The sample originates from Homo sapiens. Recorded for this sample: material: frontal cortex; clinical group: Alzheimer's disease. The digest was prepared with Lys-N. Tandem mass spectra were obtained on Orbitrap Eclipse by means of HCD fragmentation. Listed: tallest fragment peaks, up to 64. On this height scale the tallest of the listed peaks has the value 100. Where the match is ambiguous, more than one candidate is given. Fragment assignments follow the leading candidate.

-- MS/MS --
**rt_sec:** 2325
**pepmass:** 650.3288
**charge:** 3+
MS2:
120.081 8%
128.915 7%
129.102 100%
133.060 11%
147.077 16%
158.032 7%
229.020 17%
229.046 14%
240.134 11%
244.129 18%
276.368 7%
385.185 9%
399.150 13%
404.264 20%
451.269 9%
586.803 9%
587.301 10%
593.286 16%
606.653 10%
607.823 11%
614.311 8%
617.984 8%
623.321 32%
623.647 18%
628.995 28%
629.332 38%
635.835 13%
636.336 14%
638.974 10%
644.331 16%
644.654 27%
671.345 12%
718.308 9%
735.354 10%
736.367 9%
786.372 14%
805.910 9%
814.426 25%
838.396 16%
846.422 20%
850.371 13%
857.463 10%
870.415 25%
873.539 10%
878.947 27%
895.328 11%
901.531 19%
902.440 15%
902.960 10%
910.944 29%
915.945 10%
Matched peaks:
ion	m/z
y1	133.060
y6	735.354
y7	850.371
y15++	846.422
y16++	910.944
b5	644.331
b11++	607.823
b12++	636.336
y6-CH4SO	671.345
y6-NH3	718.308
y7-CH4SO	786.372
y15-CH4SO++	814.426
y16-CH4SO++	878.947
y16-NH3++	902.440
b2-H2O	240.134
parent-CH4SO+++	628.995
parent-NH3+++	644.654
parent-CH4SO+++ isotope	629.332
Top hit: KEETRLATGLDGM[+15.9949]RIEN
Confidence in the match: high
Molecular formula: C79H137N25O30S | Calculated mass: 1947.9684 Da | Share of listed intensity explained: 40% | Cleavages seen: 7 of 16 | Observed mass: 1947.965 Da